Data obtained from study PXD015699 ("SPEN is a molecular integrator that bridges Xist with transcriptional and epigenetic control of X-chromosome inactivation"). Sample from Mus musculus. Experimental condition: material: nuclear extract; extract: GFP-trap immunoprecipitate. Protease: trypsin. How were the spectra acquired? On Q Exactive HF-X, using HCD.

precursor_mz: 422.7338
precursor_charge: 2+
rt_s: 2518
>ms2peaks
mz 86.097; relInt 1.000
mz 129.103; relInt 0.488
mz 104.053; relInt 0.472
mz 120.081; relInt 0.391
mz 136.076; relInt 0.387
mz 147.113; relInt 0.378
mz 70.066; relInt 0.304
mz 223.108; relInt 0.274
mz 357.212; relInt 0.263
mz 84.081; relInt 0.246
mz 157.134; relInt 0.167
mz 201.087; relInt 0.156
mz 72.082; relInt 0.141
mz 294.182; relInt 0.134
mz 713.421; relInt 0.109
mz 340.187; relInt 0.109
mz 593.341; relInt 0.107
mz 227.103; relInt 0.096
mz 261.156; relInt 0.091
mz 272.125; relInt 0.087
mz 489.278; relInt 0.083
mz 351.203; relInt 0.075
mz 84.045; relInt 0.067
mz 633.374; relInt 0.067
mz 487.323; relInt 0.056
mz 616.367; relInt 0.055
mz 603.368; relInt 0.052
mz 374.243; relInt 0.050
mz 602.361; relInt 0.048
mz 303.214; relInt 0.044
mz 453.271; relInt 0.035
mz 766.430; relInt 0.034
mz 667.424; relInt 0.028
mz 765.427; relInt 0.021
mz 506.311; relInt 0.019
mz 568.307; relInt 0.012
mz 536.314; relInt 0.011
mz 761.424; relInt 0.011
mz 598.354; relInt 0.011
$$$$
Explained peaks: 86.097 Imm-L/I, 129.103 y1-H2O, 104.053 Imm-M, 147.113 y1, 70.066 Imm-P, 357.212 y6 2+, 84.081 Imm-K-NH3, 713.421 y6, 340.187 internal PEL, 227.103 internal PE, 261.156 y2, 84.045 Imm-E-H2O, 487.323 y4, 616.367 y5, 374.243 y3, 453.271 internal PELL, 598.354 y5-H2O
ID: MPELLNK [98%]
Calculated monoisotopic mass: 843.4524 Da; Precursor error: +0.7 ppm; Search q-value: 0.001; From protein: Bromodomain adjacent to zinc finger domain protein 2A (Baz2a, Q91YE5); Observed mass: 843.453 Da; Residues the ladder does not order: none